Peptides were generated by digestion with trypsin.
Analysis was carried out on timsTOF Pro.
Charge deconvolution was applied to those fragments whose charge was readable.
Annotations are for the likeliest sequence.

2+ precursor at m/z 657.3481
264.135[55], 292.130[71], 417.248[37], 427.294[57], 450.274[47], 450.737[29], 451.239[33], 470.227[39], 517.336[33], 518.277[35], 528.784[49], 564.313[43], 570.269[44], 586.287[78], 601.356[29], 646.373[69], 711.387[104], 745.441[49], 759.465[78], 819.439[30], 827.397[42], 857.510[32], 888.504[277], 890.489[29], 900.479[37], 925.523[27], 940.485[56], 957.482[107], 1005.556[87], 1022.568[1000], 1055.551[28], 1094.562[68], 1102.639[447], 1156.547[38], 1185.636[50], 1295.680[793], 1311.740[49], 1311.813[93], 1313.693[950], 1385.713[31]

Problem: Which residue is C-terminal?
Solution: Lysine, i.e. K.

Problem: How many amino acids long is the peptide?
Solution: A total of 10 residues.

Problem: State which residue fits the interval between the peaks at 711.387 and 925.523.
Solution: Difference 214.136, in line with lysine (K) with hydroxyisobutyrylation (residue mass 214.132).

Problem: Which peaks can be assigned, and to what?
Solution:
mz,ion
450.274,y4
564.313,y5 +N
711.387,y6 +F
925.523,y7 +K(hib)
1022.568,y8 +P
1185.636,y9 +Y
292.130,b2 +QY
586.287,b4-17
264.135,a2
1313.693,p
819.439,internal PK(hib)FNFV

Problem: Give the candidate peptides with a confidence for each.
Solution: QYPK(hib)FNFVGK (confidence 90%)

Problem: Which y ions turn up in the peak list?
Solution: y4, y5, y6, y7, y8 and y9.

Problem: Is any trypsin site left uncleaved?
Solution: No site was missed.

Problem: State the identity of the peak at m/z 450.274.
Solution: Ion y4 is the peak at m/z 450.274: the last 4 residues (FVGK), charge 1+.

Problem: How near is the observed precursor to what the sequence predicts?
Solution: The expected m/z is 657.3481, making the error +0.1 ppm.